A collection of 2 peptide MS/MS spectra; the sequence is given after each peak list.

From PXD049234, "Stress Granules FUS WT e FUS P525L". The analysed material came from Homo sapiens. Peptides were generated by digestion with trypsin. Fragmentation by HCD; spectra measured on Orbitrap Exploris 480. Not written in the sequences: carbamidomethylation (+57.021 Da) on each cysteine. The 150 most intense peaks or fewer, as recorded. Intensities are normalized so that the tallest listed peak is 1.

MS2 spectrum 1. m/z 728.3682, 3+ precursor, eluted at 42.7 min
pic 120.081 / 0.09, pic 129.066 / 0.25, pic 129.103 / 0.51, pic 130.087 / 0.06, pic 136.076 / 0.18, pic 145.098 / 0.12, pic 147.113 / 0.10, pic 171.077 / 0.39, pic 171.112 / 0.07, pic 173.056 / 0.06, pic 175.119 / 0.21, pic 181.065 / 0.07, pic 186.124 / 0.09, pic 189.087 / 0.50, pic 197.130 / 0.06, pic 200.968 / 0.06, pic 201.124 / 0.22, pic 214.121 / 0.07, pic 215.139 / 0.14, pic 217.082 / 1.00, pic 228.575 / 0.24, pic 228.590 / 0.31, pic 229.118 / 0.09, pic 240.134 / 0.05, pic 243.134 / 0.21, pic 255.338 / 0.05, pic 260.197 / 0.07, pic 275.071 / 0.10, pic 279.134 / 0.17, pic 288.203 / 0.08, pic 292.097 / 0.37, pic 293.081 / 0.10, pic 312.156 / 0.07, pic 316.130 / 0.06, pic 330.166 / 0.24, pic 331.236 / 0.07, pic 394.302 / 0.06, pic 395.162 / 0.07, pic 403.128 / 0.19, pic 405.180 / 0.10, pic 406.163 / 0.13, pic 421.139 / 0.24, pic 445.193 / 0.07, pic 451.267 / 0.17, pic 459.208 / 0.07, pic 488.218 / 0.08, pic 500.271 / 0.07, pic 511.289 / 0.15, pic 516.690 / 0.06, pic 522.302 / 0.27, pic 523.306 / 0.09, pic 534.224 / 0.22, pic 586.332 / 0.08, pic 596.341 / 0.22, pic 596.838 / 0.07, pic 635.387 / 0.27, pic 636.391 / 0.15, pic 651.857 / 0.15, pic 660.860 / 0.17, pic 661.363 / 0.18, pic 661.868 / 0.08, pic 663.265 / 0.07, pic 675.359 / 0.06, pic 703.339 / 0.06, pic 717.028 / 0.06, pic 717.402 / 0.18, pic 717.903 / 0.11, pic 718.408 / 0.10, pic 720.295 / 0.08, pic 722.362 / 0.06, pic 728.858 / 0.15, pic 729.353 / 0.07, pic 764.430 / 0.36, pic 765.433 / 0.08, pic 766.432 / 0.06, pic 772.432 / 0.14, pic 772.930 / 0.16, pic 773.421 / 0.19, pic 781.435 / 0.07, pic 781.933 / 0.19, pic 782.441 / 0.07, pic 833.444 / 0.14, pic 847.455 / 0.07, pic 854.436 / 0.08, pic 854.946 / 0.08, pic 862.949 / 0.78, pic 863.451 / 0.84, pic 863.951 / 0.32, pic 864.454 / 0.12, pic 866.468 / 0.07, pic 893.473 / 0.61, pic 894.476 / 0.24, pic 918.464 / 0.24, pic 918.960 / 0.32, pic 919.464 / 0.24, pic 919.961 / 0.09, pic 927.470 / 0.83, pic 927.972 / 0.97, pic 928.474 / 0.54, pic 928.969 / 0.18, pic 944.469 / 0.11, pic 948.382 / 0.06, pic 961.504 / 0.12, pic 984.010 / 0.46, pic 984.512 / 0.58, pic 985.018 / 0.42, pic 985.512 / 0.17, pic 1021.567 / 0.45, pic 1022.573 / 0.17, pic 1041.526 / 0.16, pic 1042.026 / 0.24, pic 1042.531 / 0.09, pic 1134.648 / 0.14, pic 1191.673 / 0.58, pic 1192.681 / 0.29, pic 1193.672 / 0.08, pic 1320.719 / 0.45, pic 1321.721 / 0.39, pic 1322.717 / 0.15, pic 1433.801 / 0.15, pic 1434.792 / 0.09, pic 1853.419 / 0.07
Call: TDLEM(+31.99)QIEGLKEELAYLR (highly likely, 90%)
Precursor mass error: +0.0 ppm
Share of listed intensity explained: 80%
Cleavages seen: 17 of 17
Protein: Keratin, type I cytoskeletal 16 (KRT16, P08779)
Protein positions: 235-252
Interpreted peaks:
| m/z | ion |
|---|---|
| 136.076 | imm. Y |
| 171.112 | int. GL |
| 175.119 | y1 |
| 189.087 | a2 |
| 201.124 | int. DL-CO |
| 215.139 | int. LE-CO |
| 217.082 | b2 |
| 229.118 | int. DL |
| 243.134 | int. LE |
| 275.071 | int. EM(+31.99)-H2O |
| 288.203 | y2 |
| 292.097 | int. M(+31.99)Q |
| 293.081 | int. EM(+31.99) |
| 312.156 | b3-H2O |
| 330.166 | b3 |
| 403.128 | int. EM(+31.99)Q-H2O |
| 405.180 | int. M(+31.99)QI |
| 406.163 | int. LEM(+31.99) |
| 421.139 | int. EM(+31.99)Q |
| 451.267 | y3 |
| 459.208 | b4 |
| 500.271 | int. LKEE |
| 511.289 | y8^2 |
| 522.302 | y4 |
| 523.306 | y4 isotope |
| 534.224 | int. LEM(+31.99)Q |
| 596.341 | y10^2 |
| 596.838 | y10^2 isotope |
| 635.387 | y5 |
| 636.391 | y5 isotope |
| 651.857 | y11-H2O^2 |
| 660.860 | y11^2 |
| 661.363 | y11^2 isotope |
| 661.868 | y11^2 2nd isotope |
| 717.402 | y12^2 |
| 717.903 | y12^2 isotope |
| 718.408 | y12^2 2nd isotope |
| 722.362 | p-H2O^3 |
| 764.430 | y6 |
| 765.433 | y6 isotope |
| 766.432 | y6 2nd isotope |
| 772.432 | y13-H2O^2 |
| 772.930 | y13-H2O^2 isotope |
| 773.421 | y13-H2O^2 2nd isotope |
| 781.435 | y13^2 |
| 854.436 | y14-NH3^2 |
| 854.946 | y14-NH3^2 isotope |
| 862.949 | y14^2 |
| 863.451 | y14^2 isotope |
| 863.951 | y14^2 2nd isotope |
| 864.454 | y14^2 3rd isotope |
| 893.473 | y7 |
| 894.476 | y7 isotope |
| 918.464 | y15-H2O^2 |
| 918.960 | y15-NH3^2 |
| 919.464 | y15-NH3^2 isotope |
| 919.961 | y15-NH3^2 2nd isotope |
| 927.470 | y15^2 |
| 927.972 | y15^2 isotope |
| 928.474 | y15^2 2nd isotope |
| 928.969 | y15^2 3rd isotope |
| 984.010 | y16^2 |
| 984.512 | y16^2 isotope |
| 985.018 | y16^2 2nd isotope |
| 985.512 | y16^2 3rd isotope |
| 1021.567 | y8 |
| 1022.573 | y8 isotope |
| 1041.526 | y17^2 |
| 1042.026 | y17^2 isotope |
| 1042.531 | y17^2 2nd isotope |
| 1134.648 | y9 |
| 1191.673 | y10 |
| 1192.681 | y10 isotope |
| 1193.672 | y10 2nd isotope |
| 1320.719 | y11 |
| 1321.721 | y11 isotope |
| 1322.717 | y11 2nd isotope |
| 1433.801 | y12 |
| 1434.792 | y12 isotope |

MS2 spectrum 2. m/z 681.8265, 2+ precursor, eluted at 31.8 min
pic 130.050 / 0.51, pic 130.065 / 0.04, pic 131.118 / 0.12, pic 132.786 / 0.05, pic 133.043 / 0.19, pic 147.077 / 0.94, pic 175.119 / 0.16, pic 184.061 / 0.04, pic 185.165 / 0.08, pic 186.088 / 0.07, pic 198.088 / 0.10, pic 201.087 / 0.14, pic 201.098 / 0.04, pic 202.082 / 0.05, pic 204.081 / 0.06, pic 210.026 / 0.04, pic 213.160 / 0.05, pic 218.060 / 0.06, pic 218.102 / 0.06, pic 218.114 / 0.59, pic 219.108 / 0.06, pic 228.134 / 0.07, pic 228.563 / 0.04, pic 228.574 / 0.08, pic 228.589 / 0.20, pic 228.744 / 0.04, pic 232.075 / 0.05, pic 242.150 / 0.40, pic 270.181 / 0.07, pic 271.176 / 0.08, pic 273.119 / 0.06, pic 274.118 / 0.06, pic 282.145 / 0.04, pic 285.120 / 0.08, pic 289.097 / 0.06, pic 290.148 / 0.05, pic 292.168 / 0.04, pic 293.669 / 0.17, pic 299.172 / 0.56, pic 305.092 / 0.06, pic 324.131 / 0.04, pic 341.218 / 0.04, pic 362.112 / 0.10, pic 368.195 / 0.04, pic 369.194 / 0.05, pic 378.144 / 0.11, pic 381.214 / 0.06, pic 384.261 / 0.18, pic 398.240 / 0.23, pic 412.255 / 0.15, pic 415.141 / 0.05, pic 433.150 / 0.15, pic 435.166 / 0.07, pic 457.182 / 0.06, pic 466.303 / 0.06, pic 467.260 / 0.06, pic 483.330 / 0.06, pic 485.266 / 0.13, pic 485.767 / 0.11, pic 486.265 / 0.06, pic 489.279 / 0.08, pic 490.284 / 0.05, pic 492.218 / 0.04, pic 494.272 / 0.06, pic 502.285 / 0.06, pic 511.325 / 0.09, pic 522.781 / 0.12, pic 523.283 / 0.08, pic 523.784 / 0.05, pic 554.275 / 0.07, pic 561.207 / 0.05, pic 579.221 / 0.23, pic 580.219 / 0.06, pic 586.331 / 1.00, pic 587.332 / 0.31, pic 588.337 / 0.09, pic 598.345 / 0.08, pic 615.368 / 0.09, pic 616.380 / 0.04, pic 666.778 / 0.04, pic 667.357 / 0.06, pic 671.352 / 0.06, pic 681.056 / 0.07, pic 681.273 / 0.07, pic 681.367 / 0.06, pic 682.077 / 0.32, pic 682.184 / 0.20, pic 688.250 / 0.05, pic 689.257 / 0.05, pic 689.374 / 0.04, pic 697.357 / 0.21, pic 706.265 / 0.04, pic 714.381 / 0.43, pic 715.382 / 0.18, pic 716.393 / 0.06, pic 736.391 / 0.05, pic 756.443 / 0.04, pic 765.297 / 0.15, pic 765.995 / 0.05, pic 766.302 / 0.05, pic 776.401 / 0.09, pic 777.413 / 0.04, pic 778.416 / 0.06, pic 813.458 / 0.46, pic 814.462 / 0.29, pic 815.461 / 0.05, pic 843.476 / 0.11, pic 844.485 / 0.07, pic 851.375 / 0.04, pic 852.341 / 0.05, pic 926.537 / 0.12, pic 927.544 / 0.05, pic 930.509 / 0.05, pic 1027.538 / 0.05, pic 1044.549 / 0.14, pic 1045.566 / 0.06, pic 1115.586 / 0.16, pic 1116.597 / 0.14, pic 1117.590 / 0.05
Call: LQGIVSWGSGCAQ (almost certain, 99%)
Precursor mass error: -1.0 ppm
Share of listed intensity explained: 37%
Cleavages seen: 10 of 12
Protein: Serine protease 1 (PRSS1, P00760)
Protein positions: 210-222
Interpreted peaks:
| m/z | ion |
|---|---|
| 130.050 | y1-NH3 |
| 133.043 | imm. C(cam) |
| 147.077 | y1 |
| 201.087 | y2-NH3 |
| 202.082 | int. GSG |
| 218.114 | y2 |
| 242.150 | b2 |
| 270.181 | int. GIV |
| 271.176 | a3 |
| 282.145 | b3-NH3 |
| 289.097 | int. GCA |
| 299.172 | b3 |
| 305.092 | int. SGC |
| 362.112 | int. GSGC |
| 378.144 | y3 |
| 384.261 | a4 |
| 398.240 | int. QGIV |
| 412.255 | b4 |
| 435.166 | y4 |
| 483.330 | a5 |
| 486.265 | int. IVSW |
| 511.325 | b5 |
| 561.207 | y6-H2O |
| 579.221 | y6 |
| 580.219 | y6 isotope |
| 765.297 | y7 |
| 766.302 | y7 isotope |